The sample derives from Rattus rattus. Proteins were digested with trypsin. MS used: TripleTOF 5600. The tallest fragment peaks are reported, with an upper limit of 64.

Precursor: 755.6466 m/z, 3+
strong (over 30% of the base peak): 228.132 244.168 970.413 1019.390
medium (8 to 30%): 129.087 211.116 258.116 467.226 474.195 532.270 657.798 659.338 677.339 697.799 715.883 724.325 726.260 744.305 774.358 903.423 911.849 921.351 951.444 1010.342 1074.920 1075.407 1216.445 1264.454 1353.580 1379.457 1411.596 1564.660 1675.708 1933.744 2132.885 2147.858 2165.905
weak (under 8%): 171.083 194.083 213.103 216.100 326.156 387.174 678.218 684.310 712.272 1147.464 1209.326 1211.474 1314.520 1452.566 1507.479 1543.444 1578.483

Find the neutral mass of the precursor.
The value is 2263.918 Da, the product of (m/z − 1.00728) and 3.

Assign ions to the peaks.
mz,ion
244.168,y2 +PK
659.338,y6
774.358,y7 +D
1147.464,y10 +DEE
726.260,y12(2+) +HS(ph)
911.849,y15(2+) +EEI
1019.390,y17(2+) +SQ
228.132,b2 +VQ
951.444,b8
1933.744,y16-NH3
970.413,y17-H3PO4(2+)
2147.858,y18-H2O
1074.920,y18-NH3(2+)
467.226,b8-H2O(2+)
1216.445,b10-NH3

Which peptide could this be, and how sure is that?
VQSQEEIHS(ph)DEEDQASEPK 99%

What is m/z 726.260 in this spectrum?
m/z 726.260 = y12(2+); the last 12 residues (HSDEEDQASEPK), charge 2+.